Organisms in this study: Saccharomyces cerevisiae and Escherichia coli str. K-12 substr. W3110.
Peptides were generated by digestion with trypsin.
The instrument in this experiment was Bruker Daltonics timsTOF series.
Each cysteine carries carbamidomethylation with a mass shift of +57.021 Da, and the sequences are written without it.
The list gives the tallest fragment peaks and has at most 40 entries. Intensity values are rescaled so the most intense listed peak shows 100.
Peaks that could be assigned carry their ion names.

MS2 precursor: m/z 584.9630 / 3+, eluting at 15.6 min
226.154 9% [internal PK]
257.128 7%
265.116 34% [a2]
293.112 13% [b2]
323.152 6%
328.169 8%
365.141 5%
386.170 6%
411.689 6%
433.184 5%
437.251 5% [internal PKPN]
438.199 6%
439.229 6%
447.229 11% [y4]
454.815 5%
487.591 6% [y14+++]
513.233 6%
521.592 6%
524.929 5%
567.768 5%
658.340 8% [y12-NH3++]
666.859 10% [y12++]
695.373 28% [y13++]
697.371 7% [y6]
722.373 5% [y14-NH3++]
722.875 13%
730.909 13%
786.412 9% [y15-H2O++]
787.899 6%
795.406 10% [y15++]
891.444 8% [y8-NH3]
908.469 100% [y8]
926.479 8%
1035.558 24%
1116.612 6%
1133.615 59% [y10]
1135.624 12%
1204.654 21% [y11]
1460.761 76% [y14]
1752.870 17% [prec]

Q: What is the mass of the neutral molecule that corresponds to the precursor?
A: Subtract 1.00728 from the m/z and multiply the result by 3: 1751.867 Da.

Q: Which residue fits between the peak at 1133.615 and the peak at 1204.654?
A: They sit 71.039 apart, and that matches alanine (A) (residue mass 71.037).

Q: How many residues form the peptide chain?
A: 16 residues long.

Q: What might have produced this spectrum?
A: YEAGQAPKPNIHGNTR [0.99]